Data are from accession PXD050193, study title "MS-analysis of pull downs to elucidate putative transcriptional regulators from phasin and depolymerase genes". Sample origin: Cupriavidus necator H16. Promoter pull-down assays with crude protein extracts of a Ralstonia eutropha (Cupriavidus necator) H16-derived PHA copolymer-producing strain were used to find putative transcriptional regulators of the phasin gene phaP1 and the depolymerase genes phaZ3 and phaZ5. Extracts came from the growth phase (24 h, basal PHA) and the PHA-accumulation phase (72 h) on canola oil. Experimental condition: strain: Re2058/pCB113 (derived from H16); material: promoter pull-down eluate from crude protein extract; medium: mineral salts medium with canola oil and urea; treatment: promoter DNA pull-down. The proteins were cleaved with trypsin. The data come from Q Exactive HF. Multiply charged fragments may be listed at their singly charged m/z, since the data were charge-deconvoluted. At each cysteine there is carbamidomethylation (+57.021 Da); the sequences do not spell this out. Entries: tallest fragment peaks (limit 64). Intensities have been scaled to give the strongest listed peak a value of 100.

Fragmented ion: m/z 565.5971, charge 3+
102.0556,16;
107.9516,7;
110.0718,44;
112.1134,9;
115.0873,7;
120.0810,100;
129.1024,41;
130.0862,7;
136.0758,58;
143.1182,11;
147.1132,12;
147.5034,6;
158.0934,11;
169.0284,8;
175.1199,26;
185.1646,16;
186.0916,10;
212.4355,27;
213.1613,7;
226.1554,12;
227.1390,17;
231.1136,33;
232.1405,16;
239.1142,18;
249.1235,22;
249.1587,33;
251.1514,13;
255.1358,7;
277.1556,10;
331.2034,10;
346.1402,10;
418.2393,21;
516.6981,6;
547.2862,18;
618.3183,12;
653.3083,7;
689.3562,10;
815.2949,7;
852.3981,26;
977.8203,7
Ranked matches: {"EFSFTHEQAAESVGR": "99%"}
Formula: C73H107N21O26; Monoisotopic mass: 1693.7696 Da; Mass error: -0.1 ppm; Matched intensity: 45%; Cleavages seen: 7 of 14; Organism: Cupriavidus necator; Neutral mass: 1693.769 Da; Order not fixed by the main ion series: E1-Q8
Peak annotations: a1 (102.0556), imm(H) (110.0718), imm(F) (120.0810), y1-NH3 (158.0934), y1 (175.1199), y2 (232.1405), int. TH (239.1142), a2 (249.1235), y3 (331.2034), b3-H2O (346.1402), y4 (418.2393), y5 (547.2862), y6 (618.3183), y7 (689.3562)